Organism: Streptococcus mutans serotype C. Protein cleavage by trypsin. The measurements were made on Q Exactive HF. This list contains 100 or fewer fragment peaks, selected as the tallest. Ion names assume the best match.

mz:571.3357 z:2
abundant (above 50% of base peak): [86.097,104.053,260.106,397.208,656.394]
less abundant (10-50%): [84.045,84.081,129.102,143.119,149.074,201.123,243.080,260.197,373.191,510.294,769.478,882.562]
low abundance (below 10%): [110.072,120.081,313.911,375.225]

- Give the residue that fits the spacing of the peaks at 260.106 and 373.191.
  The peaks are 113.085 apart, matching leucine or isoleucine (L/I) with residue mass 113.084.

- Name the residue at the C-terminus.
  K, that is, lysine.

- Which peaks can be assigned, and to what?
  y2 +IK at 260.20 | y3 +D at 375.23 | y6 +PAI at 656.39 | y7 +L at 769.48 | y8 +I at 882.56 | b2 +MQ at 260.11 | b3 +I at 373.19 | y1-H2O at 129.10 | b2-NH3 at 243.08 | int PAID at 397.21 | int PAIDI at 510.29 | immonium Q-NH3 at 84.05 | immonium K-NH3 at 84.08 | immonium L/I at 86.10 | immonium M at 104.05

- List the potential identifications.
  MQILPAIDIK (secure)

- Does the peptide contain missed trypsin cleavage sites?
  No site was missed.

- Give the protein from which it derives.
  1-(5-phosphoribosyl)-5-[(5-phosphoribosylamino)methylideneamino] imidazole-4-carboxamide isomerase (hisA, Q8DTR2), residues 1 to 10.

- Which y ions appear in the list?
  y2, y3, y6, y7 and y8.

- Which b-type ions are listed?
  b2 and b3.